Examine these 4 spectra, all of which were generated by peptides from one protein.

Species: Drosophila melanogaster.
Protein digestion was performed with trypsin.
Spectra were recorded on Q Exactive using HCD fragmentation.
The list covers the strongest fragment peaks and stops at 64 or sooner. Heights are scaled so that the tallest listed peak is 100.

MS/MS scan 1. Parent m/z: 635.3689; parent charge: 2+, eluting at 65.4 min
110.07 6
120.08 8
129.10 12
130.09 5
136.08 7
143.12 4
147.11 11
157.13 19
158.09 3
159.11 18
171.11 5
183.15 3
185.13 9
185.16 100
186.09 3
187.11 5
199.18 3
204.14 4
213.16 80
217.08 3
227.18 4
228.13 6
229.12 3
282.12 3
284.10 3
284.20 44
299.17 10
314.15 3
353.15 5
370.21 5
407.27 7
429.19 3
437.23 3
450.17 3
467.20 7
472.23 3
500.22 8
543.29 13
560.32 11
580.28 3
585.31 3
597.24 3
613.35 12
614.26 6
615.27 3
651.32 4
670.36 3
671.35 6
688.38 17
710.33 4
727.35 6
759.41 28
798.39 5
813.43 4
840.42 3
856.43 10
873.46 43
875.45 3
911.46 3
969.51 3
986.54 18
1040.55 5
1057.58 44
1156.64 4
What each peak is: y1 147.11; y3 407.27; y4 560.32; y5 688.38; y6 759.41; y7 873.46; y7^2 437.23; y8 986.54; y9 1057.58; y10 1156.64; b2 213.16; b3 284.20; y1-H2O 129.10; y1-NH3 130.09; y4-NH3 543.29; y5-NH3 671.35; y7-NH3 856.43; y8-NH3 969.51; y9-NH3 1040.55; a2 185.16; int(VA-CO) 143.12; int(AL-CO) 157.13; int(NA-CO) 158.09; int(VA) 171.11; int(AL) 185.13; int(NA) 186.09; int(LN) 228.13; int(QH(ox)) 282.12; int(ALN) 299.17; int(NAQ) 314.15; int(AQH(ox)) 353.15; int(ALNA) 370.21; int(QH(ox)F) 429.19; int(NAQH(ox)) 467.20; int(AQH(ox)F) 500.22; Imm-H 110.07; Imm-F 120.08
Putative IDs:
#1 IVALNAQH(ox)FLK | 90%

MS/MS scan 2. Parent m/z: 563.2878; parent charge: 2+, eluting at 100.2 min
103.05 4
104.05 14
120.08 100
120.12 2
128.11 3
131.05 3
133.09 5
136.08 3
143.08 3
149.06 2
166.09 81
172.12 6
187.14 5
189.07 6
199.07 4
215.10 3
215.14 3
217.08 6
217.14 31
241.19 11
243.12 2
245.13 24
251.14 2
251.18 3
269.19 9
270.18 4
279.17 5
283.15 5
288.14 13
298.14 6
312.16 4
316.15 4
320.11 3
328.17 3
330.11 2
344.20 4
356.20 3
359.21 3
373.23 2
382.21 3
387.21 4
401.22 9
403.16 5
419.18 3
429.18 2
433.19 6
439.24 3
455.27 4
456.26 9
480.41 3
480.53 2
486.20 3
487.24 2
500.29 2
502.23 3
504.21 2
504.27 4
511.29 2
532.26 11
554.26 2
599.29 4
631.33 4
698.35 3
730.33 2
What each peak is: y1 166.09; y2 279.17; b2 245.13; b3 344.20; b4 401.22; b5 532.26; b6 631.33; a2 217.14; a4 373.23; a5 504.27; int(TI-CO) 187.14; int(GM) 189.07; int(DT-H2O) 199.07; int(VD) 215.10; int(TI) 215.14; int(DT) 217.08; int(LVG) 270.18; int(VGM) 288.14; int(VDT-H2O) 298.14; int(VDT) 316.15; int(VGMV) 387.21; int(GMVD) 403.16; Imm-M 104.05; Imm-F 120.08
Putative IDs:
#1 MLVGMVDTIF | 99%

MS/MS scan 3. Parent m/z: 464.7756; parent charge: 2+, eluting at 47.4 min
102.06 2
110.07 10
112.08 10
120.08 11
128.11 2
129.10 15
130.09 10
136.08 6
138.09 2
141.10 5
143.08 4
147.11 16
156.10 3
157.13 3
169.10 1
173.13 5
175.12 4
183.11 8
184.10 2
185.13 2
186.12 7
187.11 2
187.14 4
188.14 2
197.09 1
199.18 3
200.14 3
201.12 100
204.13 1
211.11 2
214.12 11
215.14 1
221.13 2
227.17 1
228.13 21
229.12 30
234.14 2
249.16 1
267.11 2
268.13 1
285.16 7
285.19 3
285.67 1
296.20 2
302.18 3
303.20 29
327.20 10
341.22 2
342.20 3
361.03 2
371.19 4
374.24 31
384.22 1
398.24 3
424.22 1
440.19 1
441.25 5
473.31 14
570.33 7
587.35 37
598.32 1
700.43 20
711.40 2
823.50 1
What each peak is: y1 147.11; y2 303.20; y3 374.24; y4 473.31; y5 587.35; y6 700.43; b2 229.12; b3 342.20; y1-H2O 129.10; y1-NH3 130.09; y2-H2O 285.19; y5-NH3 570.33; y5-NH3^2 285.67; b2-H2O 211.11; a2 201.12; int(NV-CO) 186.12; int(LI-CO) 199.18; int(IN-CO) 200.14; int(NV) 214.12; int(LI) 227.17; int(IN) 228.13; int(NVA) 285.16; int(INV) 327.20; int(LIN) 341.22; int(INVA) 398.24; int(NVAK(fo)) 441.25
Putative IDs:
#1 DLINVAK(fo)K | 90%

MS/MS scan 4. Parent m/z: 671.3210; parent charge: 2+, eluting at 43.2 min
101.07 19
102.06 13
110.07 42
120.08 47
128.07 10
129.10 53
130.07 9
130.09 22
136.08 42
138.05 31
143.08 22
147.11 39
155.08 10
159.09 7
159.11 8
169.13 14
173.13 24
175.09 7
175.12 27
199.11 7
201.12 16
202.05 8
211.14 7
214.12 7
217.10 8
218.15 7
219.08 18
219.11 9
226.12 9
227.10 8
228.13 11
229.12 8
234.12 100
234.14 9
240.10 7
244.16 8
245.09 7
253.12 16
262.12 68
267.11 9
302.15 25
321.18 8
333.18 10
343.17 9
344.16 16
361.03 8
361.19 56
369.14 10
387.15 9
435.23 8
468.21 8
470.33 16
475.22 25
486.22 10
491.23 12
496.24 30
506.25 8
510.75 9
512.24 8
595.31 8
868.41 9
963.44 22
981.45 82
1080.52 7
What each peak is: y1 147.11; y3 333.18; y4 496.24; y5 595.31; y8 868.41; y9 981.45; y9^2 491.23; y10 1080.52; b2 262.12; b3 361.19; y1-H2O 129.10; y1-NH3 130.09; y9-H2O 963.44; b2-NH3 245.09; b3-H2O 343.17; b3-NH3 344.16; a2 234.12; int(EV-CO) 201.12; int(EV) 229.12; int(P(ox)GSE) 387.15; int(P(ox)GSEV) 486.22; Imm-E 102.06; Imm-F 120.08; Imm-Y 136.08
Putative IDs:
#1 NFVP(ox)GSEVYGEK | 90%

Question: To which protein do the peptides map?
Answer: rRNA 2'-O-methyltransferase fibrillarin (Fib, Q9W1V3).

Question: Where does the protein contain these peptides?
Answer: NFVPGSEVYGEK (135-146), DLINVAKK (224-231), MLVGMVDTIF (250-259), IVALNAQHFLK (270-280).

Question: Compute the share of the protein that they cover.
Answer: Of the 344 residues in the protein, the peptides cover 41, or 12%.